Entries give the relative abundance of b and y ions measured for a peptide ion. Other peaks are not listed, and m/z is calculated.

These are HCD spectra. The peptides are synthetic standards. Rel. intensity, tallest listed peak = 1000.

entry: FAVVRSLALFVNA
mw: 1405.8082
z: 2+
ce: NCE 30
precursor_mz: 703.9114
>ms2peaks
(204.098,588) "y2"
(219.113,104) "b2"
(303.166,151) "y3"
(318.181,45) "b3"
(450.235,69) "y4"
(479.298,151) "b9²⁺"
(552.832,109) "b10²⁺"
(573.351,48) "b5"
(602.366,33) "b11²⁺"
(773.467,78) "b7"
(844.504,337) "b8"
(957.588,1000) "b9"
(1104.656,932) "b10"
(1203.725,487) "b11"
$$$$

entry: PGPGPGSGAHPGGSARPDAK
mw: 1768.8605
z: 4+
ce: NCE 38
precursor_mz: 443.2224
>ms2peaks
(147.113,185) "y1"
(155.081,783) "b2"
(218.150,574) "y2"
(252.134,43) "b3"
(309.156,193) "b4"
(429.725,95) "y9²⁺"
(430.230,114) "y4"
(478.251,518) "y10²⁺"
(487.911,132) "y16³⁺"
(546.781,89) "y11²⁺"
(610.810,65) "y13²⁺"
(654.326,114) "y14²⁺"
(678.321,104) "b9"
(682.837,451) "y15²⁺"
(731.363,139) "y16²⁺"
(759.874,221) "y17²⁺"
(801.421,169) "y8"
(815.379,59) "b10"
(858.443,612) "y9"
(955.496,1000) "y10"
(1092.554,84) "y11"
$$$$

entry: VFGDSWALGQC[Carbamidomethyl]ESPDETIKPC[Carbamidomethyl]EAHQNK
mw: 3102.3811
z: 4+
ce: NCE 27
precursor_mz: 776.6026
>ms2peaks
(147.113,11) "y1"
(247.144,154) "b2"
(261.156,45) "y2"
(304.166,26) "b3"
(389.214,41) "y3"
(419.193,74) "b4"
(492.222,82) "y8²⁺"
(506.225,44) "b5"
(526.273,40) "y4"
(556.267,494) "y14³⁺"
(556.269,494) "y9²⁺"
(585.277,162) "y15³⁺"
(597.310,42) "y5"
(612.811,27) "y10²⁺"
(628.292,12) "y16³⁺"
(663.335,74) "y11²⁺"
(681.635,118) "y17³⁺"
(692.304,94) "b6"
(724.321,40) "y18³⁺"
(726.353,19) "y6"
(727.856,128) "y12²⁺"
(743.328,73) "y19³⁺"
(763.341,233) "b7"
(781.023,112) "y20³⁺"
(785.370,132) "y13²⁺"
(804.702,38) "y21³⁺"
(833.896,1000) "y14²⁺"
(866.729,13) "y22³⁺"
(876.425,159) "b8"
(877.412,646) "y15²⁺"
(886.384,10) "y7"
(933.446,78) "b9"
(941.934,300) "y16²⁺"
(953.089,24) "y25³⁺"
(983.436,234) "y8"
(1002.112,16) "y26³⁺"
(1021.949,390) "y17²⁺"
(1061.505,55) "b10"
(1111.531,59) "y9"
(1114.489,219) "y19²⁺"
(1171.031,50) "y20²⁺"
(1206.550,40) "y21²⁺"
$$$$

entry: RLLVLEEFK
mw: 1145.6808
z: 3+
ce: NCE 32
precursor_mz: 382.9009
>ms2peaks
(147.113,135) "y1"
(270.192,324) "b2"
(294.181,109) "y2"
(383.277,1000) "b3"
(423.224,23) "y3"
(482.345,164) "b4"
(552.266,56) "y4"
(595.429,14) "b5"
(665.350,49) "y5"
$$$$

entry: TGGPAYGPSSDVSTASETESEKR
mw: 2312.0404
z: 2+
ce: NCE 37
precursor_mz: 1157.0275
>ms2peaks
(175.119,524) "y1"
(303.214,532) "y2"
(313.151,136) "b4"
(384.188,573) "b5"
(547.251,159) "b6"
(749.379,221) "y6"
(875.389,139) "b10"
(965.437,414) "y18²⁺"
(965.453,414) "y8"
(1036.491,480) "y9"
(1224.570,1000) "y11"
(1323.639,711) "y12"
(1438.666,263) "y13"
(1525.698,181) "y14"
(1709.782,311) "y16"
(1766.804,649) "y17"
$$$$

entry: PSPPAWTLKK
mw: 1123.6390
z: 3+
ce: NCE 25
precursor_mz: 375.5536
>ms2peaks
(147.113,143) "y1"
(185.092,349) "b2"
(194.650,10) "y3²⁺"
(245.173,113) "y4²⁺"
(275.208,129) "y2"
(282.145,50) "b3"
(338.213,105) "y5²⁺"
(373.732,10) "y6²⁺"
(379.198,99) "b4"
(388.292,174) "y3"
(422.258,201) "y7²⁺"
(450.235,412) "b5"
(470.784,1000) "y8²⁺"
(489.340,506) "y4"
(514.300,204) "y9²⁺"
(636.314,74) "b6"
(675.419,127) "y5"
(746.456,47) "y6"
(843.509,192) "y7"
$$$$

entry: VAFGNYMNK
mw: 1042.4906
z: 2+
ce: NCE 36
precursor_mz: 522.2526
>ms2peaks
(147.113,333) "y1"
(171.113,760) "b2"
(261.156,746) "y2"
(392.196,541) "y3"
(437.200,118) "y7²⁺"
(555.260,411) "y4"
(669.302,232) "y5"
(726.324,1000) "y6"
(873.392,754) "y7"
(944.429,376) "y8"
$$$$

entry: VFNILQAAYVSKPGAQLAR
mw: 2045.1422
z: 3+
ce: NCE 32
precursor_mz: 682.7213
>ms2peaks
(175.119,192) "y1"
(247.144,360) "b2"
(356.709,95) "y7²⁺"
(361.187,669) "b3"
(474.271,76) "b4"
(487.299,46) "y4"
(513.806,92) "y10²⁺"
(595.338,107) "y11²⁺"
(630.857,163) "y12²⁺"
(666.375,322) "y13²⁺"
(712.410,1000) "y7"
(730.404,334) "y14²⁺"
(786.451,72) "b7"
(786.946,662) "y15²⁺"
(840.505,138) "y8"
(843.489,130) "y16²⁺"
(900.510,301) "y17²⁺"
(901.004,289) "b17²⁺"
(927.537,493) "y9"
(974.044,61) "y18²⁺"
(1026.605,252) "y10"
(1189.669,256) "y11"
(1260.706,125) "y12"
(1331.743,141) "y13"
$$$$

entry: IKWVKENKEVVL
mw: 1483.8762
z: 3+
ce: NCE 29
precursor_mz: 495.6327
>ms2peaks
(132.102,645) "y1"
(231.170,282) "y2"
(242.186,337) "b2"
(392.739,20) "b6²⁺"
(428.266,129) "b3"
(449.761,32) "b7²⁺"
(479.782,142) "y8²⁺"
(513.808,31) "b8²⁺"
(527.334,45) "b4"
(529.316,79) "y9²⁺"
(578.330,181) "b9²⁺"
(622.356,1000) "y10²⁺"
(627.864,554) "b10²⁺"
(677.398,529) "b11²⁺"
(686.403,445) "y11²⁺"
(701.419,40) "y6"
(830.462,65) "y7"
(958.557,138) "y8"
(1057.625,36) "y9"
$$$$

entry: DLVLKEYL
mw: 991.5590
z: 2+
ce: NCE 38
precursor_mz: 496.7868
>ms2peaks
(132.102,341) "y1"
(229.118,1000) "b2"
(295.165,142) "y2"
(328.187,243) "b3"
(424.208,44) "y3"
(439.273,9) "y7²⁺"
(441.271,42) "b4"
(552.303,421) "y4"
(569.366,9) "b5"
(665.387,255) "y5"
(698.408,99) "b6"
(764.455,68) "y6"
(861.472,10) "b7"
$$$$

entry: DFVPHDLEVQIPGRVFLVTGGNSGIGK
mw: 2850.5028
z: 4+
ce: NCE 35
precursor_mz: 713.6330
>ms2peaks
(147.113,523) "y1"
(159.113,64) "y3²⁺"
(204.134,870) "y2"
(263.103,967) "b2"
(317.218,281) "y3"
(362.171,188) "b3"
(374.240,305) "y4"
(395.706,97) "y9²⁺"
(461.272,320) "y5"
(477.222,83) "b8²⁺"
(617.325,79) "b16³⁺"
(632.336,414) "y7"
(689.358,1000) "y8"
(711.310,93) "b6"
(714.407,629) "y21³⁺"
(731.412,196) "y15²⁺"
(779.939,918) "y16²⁺"
(790.405,874) "y9"
(798.436,65) "y23³⁺"
(824.394,196) "b7"
(836.481,136) "y17²⁺"
(851.949,123) "b15²⁺"
(883.466,67) "b25³⁺"
(889.474,207) "y10"
(900.510,80) "y18²⁺"
(902.473,82) "b26³⁺"
(925.483,200) "b16²⁺"
(953.436,661) "b8"
(982.025,91) "b17²⁺"
(1002.558,76) "y11"
(1052.505,298) "b9"
(1180.563,287) "b10"
$$$$

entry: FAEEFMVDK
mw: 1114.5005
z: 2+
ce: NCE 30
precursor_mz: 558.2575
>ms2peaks
(147.113,112) "y1"
(219.113,540) "b2"
(262.140,235) "y2"
(348.155,93) "b3"
(361.208,218) "y3"
(492.249,134) "y4"
(639.317,289) "y5"
(768.360,357) "y6"
(897.402,1000) "y7"
(968.439,527) "y8"
$$$$

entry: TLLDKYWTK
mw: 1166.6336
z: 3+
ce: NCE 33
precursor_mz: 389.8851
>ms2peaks
(147.113,749) "y1"
(215.139,405) "b2"
(248.160,807) "y2"
(363.203,233) "y5²⁺"
(420.716,273) "y6²⁺"
(434.240,922) "y3"
(477.258,406) "y7²⁺"
(597.303,1000) "y4"
(725.398,535) "y5"
(840.425,995) "y6"
(953.509,94) "y7"
$$$$